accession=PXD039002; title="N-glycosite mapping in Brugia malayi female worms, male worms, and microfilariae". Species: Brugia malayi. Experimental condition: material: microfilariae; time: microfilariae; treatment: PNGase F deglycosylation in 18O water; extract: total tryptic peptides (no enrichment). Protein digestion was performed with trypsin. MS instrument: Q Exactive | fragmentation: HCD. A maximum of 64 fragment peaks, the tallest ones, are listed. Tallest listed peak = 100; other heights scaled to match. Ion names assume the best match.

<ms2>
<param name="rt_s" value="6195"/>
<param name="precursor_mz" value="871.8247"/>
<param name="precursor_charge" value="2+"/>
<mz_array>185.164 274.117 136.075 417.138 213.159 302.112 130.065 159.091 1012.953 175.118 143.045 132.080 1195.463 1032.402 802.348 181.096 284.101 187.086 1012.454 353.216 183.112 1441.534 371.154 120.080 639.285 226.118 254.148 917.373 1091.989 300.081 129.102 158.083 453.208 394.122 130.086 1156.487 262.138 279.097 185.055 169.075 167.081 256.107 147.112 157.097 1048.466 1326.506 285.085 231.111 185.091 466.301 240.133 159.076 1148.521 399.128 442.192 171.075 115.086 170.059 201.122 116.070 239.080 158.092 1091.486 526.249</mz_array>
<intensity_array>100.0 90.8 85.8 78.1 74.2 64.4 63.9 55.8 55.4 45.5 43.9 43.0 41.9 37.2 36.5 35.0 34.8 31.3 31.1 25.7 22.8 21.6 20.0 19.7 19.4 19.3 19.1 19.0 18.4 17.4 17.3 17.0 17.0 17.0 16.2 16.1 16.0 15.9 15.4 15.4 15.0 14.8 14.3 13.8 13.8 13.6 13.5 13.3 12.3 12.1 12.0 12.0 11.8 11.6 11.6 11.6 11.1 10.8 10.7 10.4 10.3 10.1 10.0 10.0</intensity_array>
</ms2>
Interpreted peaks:
136.075	immonium Y
158.092	y1-NH3
159.091	immonium W
175.118	y1
274.117	a2
284.101	b2-H2O
302.112	b2
394.122	int YDD
399.128	b3-H2O
417.138	b3
453.208	y3
639.285	y4
802.348	y5
917.373	y6
1032.402	y7
1195.463	y8
1326.506	y9
1441.534	y10
Top hit: DWDMYDDYWYDR (98%)
Mods: none
Matched intensity: 41%
From protein: Bm9618 (Bm9618, A0A0H5S5G3)
Species: Brugia malayi
Precursor neutral mass: 1741.635 Da